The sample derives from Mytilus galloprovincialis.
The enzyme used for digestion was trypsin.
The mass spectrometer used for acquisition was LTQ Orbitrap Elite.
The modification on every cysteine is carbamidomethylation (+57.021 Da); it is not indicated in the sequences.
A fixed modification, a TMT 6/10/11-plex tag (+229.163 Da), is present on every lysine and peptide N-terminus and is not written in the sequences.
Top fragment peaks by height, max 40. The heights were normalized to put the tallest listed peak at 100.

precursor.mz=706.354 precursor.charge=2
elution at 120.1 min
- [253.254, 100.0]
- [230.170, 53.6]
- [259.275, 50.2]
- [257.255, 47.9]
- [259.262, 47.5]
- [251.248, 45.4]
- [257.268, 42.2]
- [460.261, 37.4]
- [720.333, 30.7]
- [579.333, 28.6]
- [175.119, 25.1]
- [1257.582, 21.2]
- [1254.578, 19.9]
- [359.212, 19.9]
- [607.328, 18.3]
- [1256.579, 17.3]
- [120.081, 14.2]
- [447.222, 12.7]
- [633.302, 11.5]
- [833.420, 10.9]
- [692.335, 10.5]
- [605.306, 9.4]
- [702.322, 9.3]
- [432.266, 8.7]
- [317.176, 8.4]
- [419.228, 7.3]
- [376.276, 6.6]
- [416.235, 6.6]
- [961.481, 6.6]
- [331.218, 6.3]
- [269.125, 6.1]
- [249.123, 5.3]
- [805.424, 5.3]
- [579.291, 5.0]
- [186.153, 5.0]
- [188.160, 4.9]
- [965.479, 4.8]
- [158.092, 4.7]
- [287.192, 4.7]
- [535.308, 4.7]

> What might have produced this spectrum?
GCWSLQFER (prob. 99%)

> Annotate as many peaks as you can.
F immonium 120.081 | y1-NH3 158.092 | y1 175.119 | tag ion 230.170 | b1 287.192 | a2 419.228 | b2 447.222 | y4 579.291 | a3 605.306 | b3 633.302 | a4 692.335 | b4-H2O 702.322 | b4 720.333 | a5 805.424 | b5 833.420 | b6 961.481 | y7 965.479

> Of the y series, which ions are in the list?
y1, y4 and y7.

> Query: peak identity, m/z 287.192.
At m/z 287.192: b1, corresponding to the first residue (G), charge 1+.